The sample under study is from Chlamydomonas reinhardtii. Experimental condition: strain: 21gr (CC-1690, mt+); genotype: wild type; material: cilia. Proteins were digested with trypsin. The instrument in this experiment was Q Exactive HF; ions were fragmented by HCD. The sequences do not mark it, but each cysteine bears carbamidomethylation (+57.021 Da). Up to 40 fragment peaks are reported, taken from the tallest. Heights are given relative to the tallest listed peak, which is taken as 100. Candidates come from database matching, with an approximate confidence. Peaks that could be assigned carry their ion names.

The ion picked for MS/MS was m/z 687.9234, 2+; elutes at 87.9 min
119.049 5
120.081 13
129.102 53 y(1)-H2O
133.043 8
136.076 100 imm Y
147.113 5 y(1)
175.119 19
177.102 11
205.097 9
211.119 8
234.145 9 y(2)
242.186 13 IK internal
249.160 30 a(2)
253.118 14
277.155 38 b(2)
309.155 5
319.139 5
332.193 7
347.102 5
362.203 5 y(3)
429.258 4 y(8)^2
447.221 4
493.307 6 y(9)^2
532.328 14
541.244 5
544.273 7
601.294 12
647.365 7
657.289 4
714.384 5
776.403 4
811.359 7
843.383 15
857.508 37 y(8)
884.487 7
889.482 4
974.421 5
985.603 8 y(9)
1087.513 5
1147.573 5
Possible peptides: {"YLIKPLATLQSK": "99%"}
PTMs: none
Formula: C65H111N15O17
Calculated mass: 1373.8282 Da
Intensity explained: 59%
Bond coverage: 6 of 11
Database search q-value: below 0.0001
Measured neutral mass: 1373.832 Da
Residues the ladder does not order: Y1-L2, P5-L9
Likely also present: AREELEDMILR, charge 2, m/z 687.86; its peaks: y(1) 175.119, y(4) 532.328, b(7) 843.383, y(7) 889.482, b(8) 974.421, b(9) 1087.513, y(9) 1147.573